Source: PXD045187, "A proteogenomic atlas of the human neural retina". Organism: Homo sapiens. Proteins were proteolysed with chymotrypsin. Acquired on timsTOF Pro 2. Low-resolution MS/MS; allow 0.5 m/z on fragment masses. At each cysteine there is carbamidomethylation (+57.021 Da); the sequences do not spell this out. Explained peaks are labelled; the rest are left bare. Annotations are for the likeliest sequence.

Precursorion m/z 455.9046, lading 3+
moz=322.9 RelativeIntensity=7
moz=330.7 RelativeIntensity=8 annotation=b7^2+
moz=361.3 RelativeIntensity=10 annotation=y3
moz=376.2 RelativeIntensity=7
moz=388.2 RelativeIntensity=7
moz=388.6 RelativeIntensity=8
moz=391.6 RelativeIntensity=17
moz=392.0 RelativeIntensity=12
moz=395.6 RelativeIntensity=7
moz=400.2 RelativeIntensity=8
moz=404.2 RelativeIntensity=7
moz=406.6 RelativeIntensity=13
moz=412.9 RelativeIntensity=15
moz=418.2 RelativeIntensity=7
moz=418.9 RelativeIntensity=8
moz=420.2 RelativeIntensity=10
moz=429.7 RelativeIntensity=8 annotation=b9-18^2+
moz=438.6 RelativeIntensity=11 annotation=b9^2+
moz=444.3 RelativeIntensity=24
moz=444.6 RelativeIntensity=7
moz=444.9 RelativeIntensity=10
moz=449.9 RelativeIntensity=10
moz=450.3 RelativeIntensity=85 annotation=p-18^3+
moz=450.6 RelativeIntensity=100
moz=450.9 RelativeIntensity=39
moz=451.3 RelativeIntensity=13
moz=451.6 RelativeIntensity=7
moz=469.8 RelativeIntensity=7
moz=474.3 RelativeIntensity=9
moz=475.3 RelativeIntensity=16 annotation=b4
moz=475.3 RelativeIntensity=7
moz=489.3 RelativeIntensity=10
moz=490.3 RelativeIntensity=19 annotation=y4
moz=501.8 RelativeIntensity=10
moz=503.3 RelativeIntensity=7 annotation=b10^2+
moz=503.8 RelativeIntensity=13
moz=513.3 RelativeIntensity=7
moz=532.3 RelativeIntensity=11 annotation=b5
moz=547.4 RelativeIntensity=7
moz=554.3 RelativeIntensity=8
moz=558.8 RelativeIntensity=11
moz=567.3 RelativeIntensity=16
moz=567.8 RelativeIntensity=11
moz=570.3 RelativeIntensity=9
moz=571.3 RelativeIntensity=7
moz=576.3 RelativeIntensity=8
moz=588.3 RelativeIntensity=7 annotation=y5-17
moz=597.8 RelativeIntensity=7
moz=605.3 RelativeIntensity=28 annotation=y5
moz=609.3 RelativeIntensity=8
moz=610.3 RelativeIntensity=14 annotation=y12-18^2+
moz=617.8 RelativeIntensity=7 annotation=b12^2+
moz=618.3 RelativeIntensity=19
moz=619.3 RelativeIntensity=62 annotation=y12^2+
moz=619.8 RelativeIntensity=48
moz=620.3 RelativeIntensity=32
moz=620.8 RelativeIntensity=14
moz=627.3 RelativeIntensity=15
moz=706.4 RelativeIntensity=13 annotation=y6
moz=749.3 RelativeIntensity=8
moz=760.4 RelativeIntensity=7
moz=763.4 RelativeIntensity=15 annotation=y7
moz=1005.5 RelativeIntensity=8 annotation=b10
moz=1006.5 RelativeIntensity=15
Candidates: {"KSMKGAGTDEKTL": 0.99}
Modified residues: none
Chemical formula: C56H100N16O21S
Calculated monoisotopic mass: 1364.6970 Da
Error: -3.7 ppm
Intensity explained: 33%
Cleavages seen: 9 of 12
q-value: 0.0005
Protein's organism: Homo sapiens
Neutral mass: 1364.692 Da
Order not shown by the fragments: S2-K4, K11-T12